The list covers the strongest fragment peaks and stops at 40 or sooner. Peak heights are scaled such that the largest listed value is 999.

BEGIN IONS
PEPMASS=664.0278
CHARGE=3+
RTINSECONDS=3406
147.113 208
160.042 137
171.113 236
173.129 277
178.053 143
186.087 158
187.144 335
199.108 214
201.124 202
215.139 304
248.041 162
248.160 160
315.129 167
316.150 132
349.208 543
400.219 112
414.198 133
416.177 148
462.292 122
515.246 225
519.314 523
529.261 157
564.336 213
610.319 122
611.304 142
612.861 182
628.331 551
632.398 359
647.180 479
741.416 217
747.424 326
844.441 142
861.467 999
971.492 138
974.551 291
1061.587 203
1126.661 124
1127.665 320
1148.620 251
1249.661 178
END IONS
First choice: ITNAEVLTSSLNDLGITTK
How sure: 99%
Also possible: none close
Modifications: none | Error: -0.7 ppm | Bond coverage: 16 of 18 | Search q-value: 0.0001 | Species: Synechocystis sp. | Precursor neutral mass: 1989.062 Da
Ion assignments: 147.11 is y1, 248.16 is y2, 349.21 is y3, 462.29 is y4, 519.31 is y5, 632.40 is y6, 747.42 is y7, 861.47 is y8, 974.55 is y9, 1061.59 is y10, 1148.62 is y11, 1249.66 is y12, 215.14 is b2, 400.22 is b4, 529.26 is b5, 628.33 is b6, 741.42 is b7, 844.44 is y8-NH3, 610.32 is b6-H2O, 611.30 is b6-NH3, 187.14 is a2, 171.11 is internal LG, 173.13 is internal SL-CO, 186.09 is internal NA, 201.12 is internal SL, 315.13 is internal NAE, 414.20 is internal NAEV, 416.18 is internal TNAE

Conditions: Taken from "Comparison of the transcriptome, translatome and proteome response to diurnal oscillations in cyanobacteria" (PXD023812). The sample was sourced from Synechocystis sp. PCC 6803 substr. GT-I. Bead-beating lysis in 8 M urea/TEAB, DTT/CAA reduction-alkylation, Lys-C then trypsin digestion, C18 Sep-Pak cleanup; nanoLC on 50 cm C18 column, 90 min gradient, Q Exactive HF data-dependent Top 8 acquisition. Digestion protease: trypsin. Spectra were recorded on Q Exactive HF using HCD fragmentation.